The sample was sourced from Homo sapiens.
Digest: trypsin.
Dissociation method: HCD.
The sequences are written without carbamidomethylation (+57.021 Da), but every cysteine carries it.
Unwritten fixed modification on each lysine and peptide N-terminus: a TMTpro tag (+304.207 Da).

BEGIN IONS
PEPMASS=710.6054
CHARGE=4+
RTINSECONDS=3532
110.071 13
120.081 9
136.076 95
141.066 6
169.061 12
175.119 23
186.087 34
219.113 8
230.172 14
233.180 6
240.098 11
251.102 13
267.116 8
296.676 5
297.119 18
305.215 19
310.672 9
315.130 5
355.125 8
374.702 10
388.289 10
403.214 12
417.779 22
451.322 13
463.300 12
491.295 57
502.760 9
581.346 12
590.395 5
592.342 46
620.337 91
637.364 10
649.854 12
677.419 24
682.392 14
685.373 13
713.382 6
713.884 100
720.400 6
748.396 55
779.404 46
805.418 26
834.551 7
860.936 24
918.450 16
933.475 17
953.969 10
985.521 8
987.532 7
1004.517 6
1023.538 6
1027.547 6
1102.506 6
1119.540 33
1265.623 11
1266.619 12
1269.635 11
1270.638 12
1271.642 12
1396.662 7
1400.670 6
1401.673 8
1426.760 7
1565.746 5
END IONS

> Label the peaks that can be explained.
| m/z | ion |
|---|---|
| 175.119 | y1 |
| 834.551 | y4 |
| 417.779 | y4^2 |
| 592.342 | y7^2 |
| 649.854 | y8^2 |
| 685.373 | y9^2 |
| 1426.760 | y10 |
| 713.884 | y10^2 |
| 779.404 | y11^2 |
| 860.936 | y12^2 |
| 918.450 | y13^2 |
| 953.969 | y14^2 |
| 491.295 | b1 |
| 620.337 | b2 |
| 748.396 | b3 |
| 805.418 | b4 |
| 933.475 | b5 |
| 1004.517 | b6 |
| 1119.540 | b7 |
| 590.395 | y2-NH3 |
| 1102.506 | b7-NH3 |
| 463.300 | a1 |
| 720.400 | a3 |
| 186.087 | internal QG |
| 297.119 | internal EQG-H2O |
| 315.130 | internal EQG |
| 120.081 | immonium F |
| 136.076 | immonium Y |
| 305.215 | intact tag |

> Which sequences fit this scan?
#1 WEQGQADYMGADSFDNIKR (0.99)

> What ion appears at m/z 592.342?
Peak m/z 592.342 -> y7^2: the last 7 residues (SFDNIKR), charge 2+.

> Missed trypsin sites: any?
1 skipped, after K18.

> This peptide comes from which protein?
Glycogenin-1 (GYG1, P46976), residues 325 to 343.